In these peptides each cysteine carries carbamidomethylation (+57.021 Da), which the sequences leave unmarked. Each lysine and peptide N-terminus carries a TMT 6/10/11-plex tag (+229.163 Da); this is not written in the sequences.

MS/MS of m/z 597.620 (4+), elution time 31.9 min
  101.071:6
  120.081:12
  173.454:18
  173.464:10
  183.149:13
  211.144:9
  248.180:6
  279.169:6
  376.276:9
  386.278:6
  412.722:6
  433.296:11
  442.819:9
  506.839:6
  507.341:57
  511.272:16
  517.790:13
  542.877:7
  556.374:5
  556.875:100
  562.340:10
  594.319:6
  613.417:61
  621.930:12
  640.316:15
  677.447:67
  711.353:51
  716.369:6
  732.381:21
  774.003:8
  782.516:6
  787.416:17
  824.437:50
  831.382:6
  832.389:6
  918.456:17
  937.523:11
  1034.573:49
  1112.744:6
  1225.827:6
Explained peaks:
511.27,y4
640.32,y5
711.35,y6
824.44,y7
412.72,y7++
937.52,y8
1034.57,y9
517.79,y9++
386.28,b3++
442.82,b4++
507.34,b5++
1112.74,b6
556.88,b6++
1225.83,b7
613.42,b7++
677.45,b8++
782.52,b10++
774.00,b10-NH3++
183.15,PL-CO internal
211.14,PL internal
101.07,Q immonium
Matches:
1. KALIEVLQPLIAEHQAR, 0.99
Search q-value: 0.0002
Source protein: Tryptophan--tRNA ligase, cytoplasmic (WARS1, P23381)
Protein positions: 432-448
Measured neutral mass: 2386.451 Da
Order taken from the database: K1-L3, H14-R17

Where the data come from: The biological material was derived from Homo sapiens. The sample: material: sperm from semen; clinical group: normal. Proteolysis: trypsin. The measurements used Orbitrap Fusion as the mass spectrometer and HCD for fragmentation.